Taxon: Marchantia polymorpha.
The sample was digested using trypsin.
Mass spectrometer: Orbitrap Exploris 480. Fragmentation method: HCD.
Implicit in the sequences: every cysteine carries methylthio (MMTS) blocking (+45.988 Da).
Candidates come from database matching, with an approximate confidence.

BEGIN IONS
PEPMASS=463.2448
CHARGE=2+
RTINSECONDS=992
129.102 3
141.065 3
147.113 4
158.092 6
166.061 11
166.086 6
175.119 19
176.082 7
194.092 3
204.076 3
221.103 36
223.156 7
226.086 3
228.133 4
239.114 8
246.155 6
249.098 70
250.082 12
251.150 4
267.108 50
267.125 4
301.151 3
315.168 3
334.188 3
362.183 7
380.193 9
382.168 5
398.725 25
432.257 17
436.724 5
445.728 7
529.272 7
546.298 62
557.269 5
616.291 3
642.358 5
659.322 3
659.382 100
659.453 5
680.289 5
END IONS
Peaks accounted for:
- 158.092: y1-NH3
- 175.119: y1
- 223.156: HL-CO internal
- 228.133: LN internal
- 239.114: a2
- 246.155: y2
- 249.098: b2-H2O
- 251.150: HL internal
- 267.108: b2
- 301.151: NSV internal
- 315.168: LNS internal
- 362.183: b3-H2O
- 380.193: b3
- 398.725: y7++
- 432.257: y4
- 529.272: y5-NH3
- 546.298: y5
- 642.358: y6-NH3
- 659.382: y6
First choice: EHLNSVAR [almost certain, 99%]
Mods: none | Elemental formula: C38H64N14O13 | Monoisotopic mass: 924.4777 Da | Precursor error: -2.9 ppm | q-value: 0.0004 | Neutral mass: 924.475 Da | Stretches of unproven order: S5-V6